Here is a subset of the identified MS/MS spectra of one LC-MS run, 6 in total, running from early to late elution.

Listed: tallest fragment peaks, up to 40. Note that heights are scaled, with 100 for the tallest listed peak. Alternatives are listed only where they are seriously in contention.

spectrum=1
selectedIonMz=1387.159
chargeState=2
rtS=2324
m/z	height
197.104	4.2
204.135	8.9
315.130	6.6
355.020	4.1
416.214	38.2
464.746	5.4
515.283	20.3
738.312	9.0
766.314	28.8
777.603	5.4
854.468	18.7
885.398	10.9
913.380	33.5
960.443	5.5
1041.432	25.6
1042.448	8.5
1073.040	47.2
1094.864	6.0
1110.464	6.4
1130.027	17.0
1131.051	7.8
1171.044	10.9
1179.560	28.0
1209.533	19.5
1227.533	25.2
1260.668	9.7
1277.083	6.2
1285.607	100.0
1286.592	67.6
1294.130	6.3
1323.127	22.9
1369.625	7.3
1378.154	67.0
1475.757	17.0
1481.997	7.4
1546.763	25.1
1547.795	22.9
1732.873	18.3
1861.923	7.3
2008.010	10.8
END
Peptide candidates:
  GEQAQDHFQSVASQSYRPLEVPDGK (confidence 99%)
PTMs: none
Explained peaks: [(204.135, "y2"), (416.214, "y4"), (515.283, "y5"), (854.468, "y8"), (1260.668, "y11"), (1475.757, "y13"), (1732.873, "y16"), (2008.010, "y18"), (1073.040, "y19^2+"), (1294.130, "y23^2+"), (315.130, "b3"), (766.314, "b7"), (913.380, "b8"), (1041.432, "b9"), (1227.533, "b11"), (960.443, "b17^2+"), (1130.027, "b20^2+"), (1179.560, "b21^2+"), (1285.607, "b23^2+"), (1110.464, "b10-H2O"), (1209.533, "b11-H2O"), (1171.044, "b21-NH3^2+"), (1277.083, "b23-NH3^2+"), (738.312, "a7"), (1378.154, "p-H2O^2+")]

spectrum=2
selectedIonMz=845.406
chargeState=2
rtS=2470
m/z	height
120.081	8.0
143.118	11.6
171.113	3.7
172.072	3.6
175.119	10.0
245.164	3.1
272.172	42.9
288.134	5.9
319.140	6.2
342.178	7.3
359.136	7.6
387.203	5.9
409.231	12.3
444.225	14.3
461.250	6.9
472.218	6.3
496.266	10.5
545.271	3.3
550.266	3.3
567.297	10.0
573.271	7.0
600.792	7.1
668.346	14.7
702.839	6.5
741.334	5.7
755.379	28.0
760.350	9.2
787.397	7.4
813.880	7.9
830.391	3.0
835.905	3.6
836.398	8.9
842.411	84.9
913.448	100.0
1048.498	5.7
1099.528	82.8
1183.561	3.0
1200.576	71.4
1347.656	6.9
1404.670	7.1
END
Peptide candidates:
  GLN[Deamidated]GFTWASSTASHPR (confidence 99%)
PTMs: deamidation on N3
Explained peaks: [(175.119, "y1"), (272.172, "y2"), (409.231, "y3"), (496.266, "y4"), (567.297, "y5"), (668.346, "y6"), (755.379, "y7"), (842.411, "y8"), (913.448, "y9"), (1099.528, "y10"), (550.266, "y10^2+"), (1200.576, "y11"), (600.792, "y11^2+"), (1347.656, "y12"), (1404.670, "y13"), (702.839, "y13^2+"), (760.350, "y14^2+"), (171.113, "b2"), (472.218, "b5-H2O"), (573.271, "b6-H2O"), (830.391, "b8-H2O"), (143.118, "a2"), (836.398, "p-H2O^2+"), (288.134, "internal TW"), (120.081, "imm(F)")]

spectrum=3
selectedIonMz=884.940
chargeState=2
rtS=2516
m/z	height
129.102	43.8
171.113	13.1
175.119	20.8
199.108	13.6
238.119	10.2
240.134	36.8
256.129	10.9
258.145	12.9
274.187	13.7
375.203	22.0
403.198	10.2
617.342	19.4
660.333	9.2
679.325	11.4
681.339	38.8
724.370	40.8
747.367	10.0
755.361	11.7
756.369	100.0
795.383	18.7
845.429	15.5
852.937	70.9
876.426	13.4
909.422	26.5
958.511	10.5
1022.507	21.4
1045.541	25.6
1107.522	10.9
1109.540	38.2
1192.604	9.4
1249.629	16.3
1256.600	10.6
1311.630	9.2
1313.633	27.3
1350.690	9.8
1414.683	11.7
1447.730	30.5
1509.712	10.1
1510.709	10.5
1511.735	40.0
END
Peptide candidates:
  KEPTGFSLNNPM[Oxidation]YVR (confidence 99%)
PTMs: oxidation on M12
Explained peaks: [(175.119, "y1"), (274.187, "y2"), (681.339, "y5"), (795.383, "y6"), (909.422, "y7"), (1022.507, "y8"), (1109.540, "y9"), (1256.600, "y10"), (1313.633, "y11"), (1414.683, "y12"), (1511.735, "y13"), (756.369, "y13^2+"), (258.145, "b2"), (660.333, "b6"), (747.367, "b7"), (617.342, "y5-CH4SO"), (845.429, "y7-CH4SO"), (958.511, "y8-CH4SO"), (1045.541, "y9-CH4SO"), (1192.604, "y10-CH4SO"), (1249.629, "y11-CH4SO"), (1447.730, "y13-CH4SO"), (724.370, "y13-CH4SO^2+"), (240.134, "b2-H2O"), (852.937, "p-CH4SO^2+"), (876.426, "p-NH3^2+"), (171.113, "internal PT-CO"), (199.108, "internal PT"), (238.119, "internal PTG-H2O"), (256.129, "internal PTG"), (403.198, "internal PTGF")]

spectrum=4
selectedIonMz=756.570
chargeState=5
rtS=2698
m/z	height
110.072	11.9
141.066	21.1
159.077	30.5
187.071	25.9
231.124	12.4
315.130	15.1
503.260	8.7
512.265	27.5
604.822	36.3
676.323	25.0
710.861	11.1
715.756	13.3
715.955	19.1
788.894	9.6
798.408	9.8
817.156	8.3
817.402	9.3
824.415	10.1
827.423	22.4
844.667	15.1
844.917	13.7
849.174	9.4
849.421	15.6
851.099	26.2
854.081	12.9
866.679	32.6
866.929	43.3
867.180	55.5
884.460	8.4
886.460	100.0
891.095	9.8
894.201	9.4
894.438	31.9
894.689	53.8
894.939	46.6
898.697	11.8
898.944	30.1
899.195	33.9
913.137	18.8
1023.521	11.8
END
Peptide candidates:
  GEQAQDHFQSVASQSYRPLEVPDGKHPLPWSMR picked at isotope +1 (confidence 85%)
PTMs: none
Explained peaks: [(676.323, "y5"), (886.460, "y7"), (1023.521, "y8"), (512.265, "y8^2+"), (604.822, "y10^2+"), (710.861, "y12^2+"), (798.408, "y20^3+"), (827.423, "y21^3+"), (851.099, "y22^3+"), (913.137, "y24^3+"), (187.071, "b2"), (315.130, "b3"), (503.260, "y8-H2O^2+"), (159.077, "a2"), (110.072, "imm(H)")]

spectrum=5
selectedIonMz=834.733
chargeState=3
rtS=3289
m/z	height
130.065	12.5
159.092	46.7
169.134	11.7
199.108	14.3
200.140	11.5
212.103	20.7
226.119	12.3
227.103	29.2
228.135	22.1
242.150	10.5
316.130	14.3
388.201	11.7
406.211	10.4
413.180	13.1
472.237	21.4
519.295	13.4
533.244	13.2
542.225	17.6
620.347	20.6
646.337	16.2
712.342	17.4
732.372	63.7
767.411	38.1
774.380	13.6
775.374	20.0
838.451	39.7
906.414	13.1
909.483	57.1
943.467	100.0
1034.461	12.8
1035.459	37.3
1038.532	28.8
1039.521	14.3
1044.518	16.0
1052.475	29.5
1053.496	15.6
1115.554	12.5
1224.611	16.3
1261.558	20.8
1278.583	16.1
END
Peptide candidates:
  QVGQHIEMEPEWEAAFTLQMK (confidence 99%)
PTMs: none
Explained peaks: [(406.211, "y3"), (519.295, "y4"), (620.347, "y5"), (767.411, "y6"), (838.451, "y7"), (909.483, "y8"), (1038.532, "y9"), (1224.611, "y10"), (228.135, "b2"), (1052.475, "b9"), (1278.583, "b11"), (388.201, "y3-H2O"), (533.244, "b5-NH3"), (646.337, "b6-NH3"), (774.380, "b7-H2O"), (775.374, "b7-NH3"), (906.414, "b8-NH3"), (1034.461, "b9-H2O"), (1035.459, "b9-NH3"), (1261.558, "b11-NH3"), (200.140, "a2"), (199.108, "internal EP-CO"), (227.103, "internal EP"), (242.150, "internal LQ"), (316.130, "internal EW"), (413.180, "internal PEW"), (542.225, "internal EPEW"), (159.092, "imm(W)")]

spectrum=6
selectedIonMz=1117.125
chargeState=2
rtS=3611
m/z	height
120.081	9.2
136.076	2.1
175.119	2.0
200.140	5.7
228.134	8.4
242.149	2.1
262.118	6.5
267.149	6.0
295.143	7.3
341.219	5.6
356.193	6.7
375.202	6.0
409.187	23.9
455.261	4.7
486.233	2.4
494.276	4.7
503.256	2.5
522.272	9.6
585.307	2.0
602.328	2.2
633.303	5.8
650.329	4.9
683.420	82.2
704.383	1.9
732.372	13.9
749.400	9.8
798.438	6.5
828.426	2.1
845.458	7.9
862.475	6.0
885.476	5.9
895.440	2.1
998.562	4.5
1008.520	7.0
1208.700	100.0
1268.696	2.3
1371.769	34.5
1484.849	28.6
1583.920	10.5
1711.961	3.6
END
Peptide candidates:
  FFNLQVLYPLLSDPALNLR (confidence 99%)
PTMs: none
Explained peaks: [(175.119, "y1"), (683.420, "y6"), (798.438, "y7"), (885.476, "y8"), (998.562, "y9"), (1208.700, "y11"), (1371.769, "y12"), (1484.849, "y13"), (1583.920, "y14"), (1711.961, "y15"), (295.143, "b2"), (409.187, "b3"), (522.272, "b4"), (650.329, "b5"), (749.400, "b6"), (862.475, "b7"), (633.303, "b5-NH3"), (732.372, "b6-NH3"), (845.458, "b7-NH3"), (1008.520, "b8-NH3"), (267.149, "a2"), (494.276, "a4"), (200.140, "internal NL-CO"), (228.134, "internal NL"), (242.149, "internal LQ"), (262.118, "internal FN"), (341.219, "internal LQV"), (356.193, "internal NLQ"), (375.202, "internal FNL"), (455.261, "internal NLQV"), (120.081, "imm(F)"), (136.076, "imm(Y)")]

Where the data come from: Organism of origin: Homo sapiens. Proteolytic enzyme: trypsin. Fragmentation was done with HCD.